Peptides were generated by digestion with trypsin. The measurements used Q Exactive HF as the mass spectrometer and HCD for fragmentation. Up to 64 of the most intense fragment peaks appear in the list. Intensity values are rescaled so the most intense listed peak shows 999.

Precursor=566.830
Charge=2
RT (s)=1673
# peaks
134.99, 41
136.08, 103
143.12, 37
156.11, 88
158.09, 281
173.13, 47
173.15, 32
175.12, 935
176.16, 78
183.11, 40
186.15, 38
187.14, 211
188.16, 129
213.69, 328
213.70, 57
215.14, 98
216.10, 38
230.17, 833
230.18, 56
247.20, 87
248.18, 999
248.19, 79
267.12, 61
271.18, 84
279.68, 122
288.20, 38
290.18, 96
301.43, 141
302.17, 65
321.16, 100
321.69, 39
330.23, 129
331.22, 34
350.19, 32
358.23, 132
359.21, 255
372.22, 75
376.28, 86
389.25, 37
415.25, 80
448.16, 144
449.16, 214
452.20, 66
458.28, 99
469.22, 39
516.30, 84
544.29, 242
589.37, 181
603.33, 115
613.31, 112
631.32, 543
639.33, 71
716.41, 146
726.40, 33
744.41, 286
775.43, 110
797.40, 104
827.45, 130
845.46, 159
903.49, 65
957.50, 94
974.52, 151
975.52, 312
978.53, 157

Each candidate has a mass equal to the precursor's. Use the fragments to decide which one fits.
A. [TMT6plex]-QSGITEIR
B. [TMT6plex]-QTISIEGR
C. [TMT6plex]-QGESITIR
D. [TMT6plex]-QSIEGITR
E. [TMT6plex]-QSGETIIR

Choose C, [TMT6plex]-QGESITIR. Count the b and y ions that match: 6 for A, 3 for B, 11 for C, 5 for D and 6 for E.

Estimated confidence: 0.99
Peak labels: 175.12 y1 | 230.17 tag ion | 631.32 b4 | 744.41 b5 | 158.09 y1-NH3 | 544.29 b3 | 589.37 y5 | 845.46 b6 | 716.41 a5 | 358.23 b1 | 827.45 b6-H2O | 330.23 a1 | 603.33 a4 | 613.31 b4-H2O | 775.43 y7 | 271.18 y2-NH3 | 516.30 a3 | 415.25 b2 | 372.22 y3-NH3 | 302.17 int. SIT | 288.20 y2 | 389.25 y3 | 726.40 b5-H2O